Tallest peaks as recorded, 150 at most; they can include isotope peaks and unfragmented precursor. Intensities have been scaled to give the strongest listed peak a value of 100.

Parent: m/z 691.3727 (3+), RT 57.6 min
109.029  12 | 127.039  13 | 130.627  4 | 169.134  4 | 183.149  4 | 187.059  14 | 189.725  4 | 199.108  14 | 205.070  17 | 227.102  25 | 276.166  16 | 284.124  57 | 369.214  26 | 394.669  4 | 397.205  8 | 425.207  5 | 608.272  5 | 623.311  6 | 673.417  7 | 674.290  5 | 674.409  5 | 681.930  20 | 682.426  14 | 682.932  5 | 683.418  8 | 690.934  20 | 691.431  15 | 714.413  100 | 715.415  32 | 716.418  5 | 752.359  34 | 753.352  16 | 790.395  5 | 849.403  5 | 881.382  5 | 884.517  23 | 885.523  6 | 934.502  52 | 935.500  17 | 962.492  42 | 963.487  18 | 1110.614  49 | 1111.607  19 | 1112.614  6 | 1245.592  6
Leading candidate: TTRYTEPIPEGIPVLETR (90%)
Elemental formula: C92H150N24O30
Calculated monoisotopic mass: 2071.0950 Da
Mass error: +0.6 ppm
Share of listed intensity explained: 65%
Backbone bonds with an ion: 8 of 17
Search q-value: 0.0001
Observed mass: 2071.096 Da
Cleavage: one end was not made by the enzyme
Order not shown by the fragments: T1-T5, P9-E10, P13-E16, T17-R18
Peak identities:
276.166,y2
714.413,y6
884.517,y8
1110.614,y10
623.311,b5
752.359,b6
849.403,b7
425.207,b7++
962.492,b8
1245.592,b11
934.502,a8
199.108,internal EP-CO
227.102,internal EP
284.124,internal PEG
397.205,internal IPEG
715.415,y6 13C
716.418,y6 13C2
885.523,y8 13C
935.500,a8 13C

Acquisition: Digestion was done with trypsin. Spectrometer: Q Exactive.